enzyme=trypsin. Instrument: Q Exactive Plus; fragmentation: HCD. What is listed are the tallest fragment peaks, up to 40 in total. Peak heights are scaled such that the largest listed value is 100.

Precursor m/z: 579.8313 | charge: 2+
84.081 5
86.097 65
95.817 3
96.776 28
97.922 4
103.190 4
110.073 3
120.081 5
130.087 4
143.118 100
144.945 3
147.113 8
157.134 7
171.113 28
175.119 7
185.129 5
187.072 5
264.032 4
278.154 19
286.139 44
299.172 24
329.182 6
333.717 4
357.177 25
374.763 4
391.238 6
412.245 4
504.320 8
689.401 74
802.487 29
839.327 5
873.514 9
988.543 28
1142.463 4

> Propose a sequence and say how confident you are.
GLDALGQLLMK [almost certain, 99%]

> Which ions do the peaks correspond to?
| m/z | ion |
|---|---|
| 147.113 | y1 |
| 278.154 | y2 |
| 391.238 | y3 |
| 504.320 | y4 |
| 689.401 | y6 |
| 802.487 | y7 |
| 873.514 | y8 |
| 988.543 | y9 |
| 171.113 | b2 |
| 286.139 | b3 |
| 357.177 | b4 |
| 130.087 | y1-NH3 |
| 143.118 | a2 |
| 329.182 | a4 |
| 157.134 | int AL-CO |
| 185.129 | int AL |
| 187.072 | int DA |
| 299.172 | int LGQ |
| 84.081 | Imm-K-NH3 |
| 86.097 | Imm-L/I |

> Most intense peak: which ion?
For m/z 143.118, the assignment is a2: the first 2 residues (GL), charge 1+, minus CO.

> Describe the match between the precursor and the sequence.
+0.2 ppm, based on a calculated m/z of 579.8312.

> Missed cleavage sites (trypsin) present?
No site was missed.

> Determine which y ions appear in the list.
y1, y2, y3, y4, y6, y7, y8 and y9.